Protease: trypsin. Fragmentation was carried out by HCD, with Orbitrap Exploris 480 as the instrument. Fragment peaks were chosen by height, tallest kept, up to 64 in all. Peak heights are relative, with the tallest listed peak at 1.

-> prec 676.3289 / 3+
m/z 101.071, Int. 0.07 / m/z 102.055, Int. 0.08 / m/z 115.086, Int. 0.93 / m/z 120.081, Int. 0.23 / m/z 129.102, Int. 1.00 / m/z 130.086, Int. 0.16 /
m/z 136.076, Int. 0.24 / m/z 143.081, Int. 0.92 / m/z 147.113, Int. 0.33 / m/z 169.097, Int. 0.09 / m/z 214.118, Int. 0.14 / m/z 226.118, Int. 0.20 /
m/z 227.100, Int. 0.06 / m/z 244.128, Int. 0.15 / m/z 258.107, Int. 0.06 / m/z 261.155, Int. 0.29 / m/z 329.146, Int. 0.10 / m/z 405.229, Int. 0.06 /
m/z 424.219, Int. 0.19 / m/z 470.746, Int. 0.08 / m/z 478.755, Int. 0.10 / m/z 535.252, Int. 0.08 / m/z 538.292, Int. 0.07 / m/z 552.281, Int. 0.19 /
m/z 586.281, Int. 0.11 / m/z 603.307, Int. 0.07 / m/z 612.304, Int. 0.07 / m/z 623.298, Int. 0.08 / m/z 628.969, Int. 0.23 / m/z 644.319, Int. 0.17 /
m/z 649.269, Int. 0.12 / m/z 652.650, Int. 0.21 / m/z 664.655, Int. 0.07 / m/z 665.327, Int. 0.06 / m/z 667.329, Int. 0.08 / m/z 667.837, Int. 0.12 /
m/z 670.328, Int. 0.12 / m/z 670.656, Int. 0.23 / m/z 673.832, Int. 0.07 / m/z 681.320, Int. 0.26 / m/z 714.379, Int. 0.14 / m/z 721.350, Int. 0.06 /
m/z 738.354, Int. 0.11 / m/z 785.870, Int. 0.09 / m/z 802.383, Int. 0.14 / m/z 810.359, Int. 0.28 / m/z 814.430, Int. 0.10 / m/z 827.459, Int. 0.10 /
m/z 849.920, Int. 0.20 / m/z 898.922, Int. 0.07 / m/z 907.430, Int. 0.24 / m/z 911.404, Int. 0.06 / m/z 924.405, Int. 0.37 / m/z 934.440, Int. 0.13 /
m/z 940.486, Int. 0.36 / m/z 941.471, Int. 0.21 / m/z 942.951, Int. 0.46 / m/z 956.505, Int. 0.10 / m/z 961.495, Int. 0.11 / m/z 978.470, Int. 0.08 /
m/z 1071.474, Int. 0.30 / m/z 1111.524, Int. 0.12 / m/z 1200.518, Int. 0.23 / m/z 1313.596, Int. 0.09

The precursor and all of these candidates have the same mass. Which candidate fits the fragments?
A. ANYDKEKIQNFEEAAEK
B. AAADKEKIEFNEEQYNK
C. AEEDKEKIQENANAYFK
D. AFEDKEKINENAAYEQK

It is B, AAADKEKIEFNEEQYNK. For the b and y ions, the match counts are 2 for A, 27 for B, 3 for C and 3 for D.

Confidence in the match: 99%
Peak labels: 101.071 = immonium Q; 102.055 = immonium E; 115.086 = a2; 120.081 = immonium F; 129.102 = y1-18; 130.086 = y1-17; 136.076 = immonium Y; 143.081 = b2; 147.113 = y1; 214.118 = b3; 244.128 = y2-17; 258.107 = int. EQ; 261.155 = y2; 329.146 = b4; 405.229 = b8-18^2; 424.219 = y3; 478.755 = b9^2; 535.252 = y4-17; 552.281 = y4; 586.281 = b6; 628.969 = y15^3; 652.650 = y16^3; 670.328 = prec-18^3; 670.656 = prec-17^3; 673.832 = b12^2; 681.320 = y5; 714.379 = b7; 721.350 = y11^2; 738.354 = b13^2; 785.870 = y12^2; 802.383 = b14^2; 810.359 = y6; 827.459 = b8; 849.920 = y13^2; 898.922 = y14-17^2; 907.430 = y14^2; 924.405 = y7; 934.440 = y15-17^2; 942.951 = y15^2; 956.505 = b9; 978.470 = y16^2; 1071.474 = y8; 1200.518 = y9; 1313.596 = y10